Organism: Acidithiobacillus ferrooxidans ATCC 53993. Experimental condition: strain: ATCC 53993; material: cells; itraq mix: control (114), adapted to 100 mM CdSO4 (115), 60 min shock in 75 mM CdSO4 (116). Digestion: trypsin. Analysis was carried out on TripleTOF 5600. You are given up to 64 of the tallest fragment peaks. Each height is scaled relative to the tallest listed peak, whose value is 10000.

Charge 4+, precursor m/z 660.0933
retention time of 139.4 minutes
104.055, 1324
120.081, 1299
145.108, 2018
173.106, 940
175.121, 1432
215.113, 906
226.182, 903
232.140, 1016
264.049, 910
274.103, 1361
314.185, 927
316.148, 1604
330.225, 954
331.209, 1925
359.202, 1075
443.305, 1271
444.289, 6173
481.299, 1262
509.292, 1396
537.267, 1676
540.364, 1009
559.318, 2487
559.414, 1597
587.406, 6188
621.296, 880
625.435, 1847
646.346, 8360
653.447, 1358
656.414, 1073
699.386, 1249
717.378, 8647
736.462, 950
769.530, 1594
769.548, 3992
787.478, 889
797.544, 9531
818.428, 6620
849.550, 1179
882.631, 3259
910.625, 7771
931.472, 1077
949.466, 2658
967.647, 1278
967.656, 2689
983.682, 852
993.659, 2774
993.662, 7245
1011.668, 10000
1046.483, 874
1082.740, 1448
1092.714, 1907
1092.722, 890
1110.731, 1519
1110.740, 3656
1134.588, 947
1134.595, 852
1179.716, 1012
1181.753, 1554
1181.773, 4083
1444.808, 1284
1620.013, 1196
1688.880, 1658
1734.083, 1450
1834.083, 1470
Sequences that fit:
- (itraq4)-LGK(itraq4)PLITVAC(mmts)NEDMTASDLVGR (confidence 99%)
Modifications: an iTRAQ 4-plex tag on the N-terminus, an iTRAQ 4-plex tag on K3 and methylthio (MMTS) blocking on C10
Chemical formula: C106[13C]6H193N29[15N]2O35S3
Theoretical neutral mass: 2636.3579 Da
Intensity explained: 74%
Fragment ions:
| m/z | ion |
|---|---|
| 175.121 | y_1+ +R |
| 232.140 | y_2+ +G |
| 331.209 | y_3+ +V |
| 444.289 | y_4+ +L |
| 559.318 | y_5+ +D |
| 646.346 | y_6+ +S |
| 717.378 | y_7+ +A |
| 359.202 | y_7++ |
| 818.428 | y_8+ +T |
| 949.466 | y_9+ +M |
| 587.406 | b_3+ +(itraq4)-LGK(itraq4) |
| 797.544 | b_5+ +PL |
| 910.625 | b_6+ +I |
| 1011.668 | b_7+ +T |
| 1110.740 | b_8+ +V |
| 1181.773 | b_9+ +A |
| 1444.808 | b_11+ +C(mmts)N |
| 1688.880 | b_13+ +ED |
| 215.113 | y_2-NH3+ |
| 314.185 | y_3-NH3+ |
| 931.472 | y_9-H2O+ |
| 1046.483 | y_10-H2O+ |
| 993.662 | b_7-H2O+ |
| 1092.722 | b_8-H2O+ |
| 559.414 | a_3+ |
| 769.548 | a_5+ |
| 882.631 | a_6+ |
| 983.682 | a_7+ |
| 1082.740 | a_8+ |
| 274.103 | ASD internal |
| 316.148 | SDL internal |
| 330.225 | GK(itraq4) internal |
| 104.055 | immonium M |
| 145.108 | tag ion |